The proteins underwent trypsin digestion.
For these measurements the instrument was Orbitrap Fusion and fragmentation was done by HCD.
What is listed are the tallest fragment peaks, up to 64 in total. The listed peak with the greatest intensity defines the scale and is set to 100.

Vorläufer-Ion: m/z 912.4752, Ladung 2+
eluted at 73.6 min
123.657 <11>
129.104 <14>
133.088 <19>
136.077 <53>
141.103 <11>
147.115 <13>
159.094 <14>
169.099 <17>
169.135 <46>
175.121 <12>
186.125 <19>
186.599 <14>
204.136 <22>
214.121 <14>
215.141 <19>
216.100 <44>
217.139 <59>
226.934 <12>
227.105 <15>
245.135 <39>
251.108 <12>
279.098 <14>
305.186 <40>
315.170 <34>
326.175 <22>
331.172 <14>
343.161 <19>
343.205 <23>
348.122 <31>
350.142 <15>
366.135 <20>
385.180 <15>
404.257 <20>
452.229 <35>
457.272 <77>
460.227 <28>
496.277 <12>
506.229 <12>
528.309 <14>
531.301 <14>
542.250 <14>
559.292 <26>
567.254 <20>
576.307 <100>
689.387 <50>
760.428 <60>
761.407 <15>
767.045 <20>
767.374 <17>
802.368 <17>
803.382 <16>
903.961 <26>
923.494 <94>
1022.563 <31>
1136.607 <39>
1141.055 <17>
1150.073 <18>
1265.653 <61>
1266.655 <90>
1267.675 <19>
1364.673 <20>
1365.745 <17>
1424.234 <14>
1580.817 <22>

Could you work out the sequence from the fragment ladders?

The neutral mass is 1822.936 Da for the 2+ precursor at m/z 912.4752.

With water plus a proton (19.018) as the starting point, the y ladder from the C-terminus reads:
y1 147.115: +128.097 = K
y2 204.136: +57.021 = G
y3 305.186: +101.050 = T
y4 404.257: +99.071 = V
y6 576.307: +172.050 = perhaps D + G (order unknown)
y7 689.387: +113.080 = L/I
y8 760.428: +71.041 = A
y9 923.494: +163.066 = Y
y10 1022.563: +99.069 = V
y11 1136.607: +114.044 = N
y12 1265.653: +129.046 = E
Interval from the last y ion to the full peptide (MH+): 558.29 = an open gap

b ladder from the N-terminus, baseline proton = 1.007:
b2 245.135: +244.128 = perhaps F + P, or L/I + M (order unknown)
b4 460.227: +215.092 = perhaps N + T, or Q + S (order unknown)
b5 559.292: +99.065 = V

What the steps support is [gap 244.128][gap 215.092]VENVYAL[gap 172.050]VTGK; they leave the rest open. Any L could be I.

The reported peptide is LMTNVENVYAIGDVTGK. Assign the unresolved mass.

244.128 Da is LM, whose residues add up to 244.125.
215.092 Da is TN, whose residues add up to 215.091.
172.050 Da is GD, whose residues add up to 172.048.
Whole peptide: calculated 1822.913 Da, measured 1822.936.

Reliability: 0.99
Fragment assignments: 147.115 is y1; 204.136 is y2; 305.186 is y3; 404.257 is y4; 576.307 is y6; 689.387 is y7; 760.428 is y8; 923.494 is y9; 1022.563 is y10; 1136.607 is y11; 1265.653 is y12; 245.135 is b2; 460.227 is b4; 559.292 is b5; 129.104 is y1-H2O; 186.125 is y2-H2O; 217.139 is a2; 531.301 is a5; 903.961 is precursor-NH3 2+; 214.121 is int(NV); 216.100 is int(TN); 315.170 is int(TNV); 506.229 is int(ENVY); 136.077 is imm. Y; 1266.655 is y12 iso1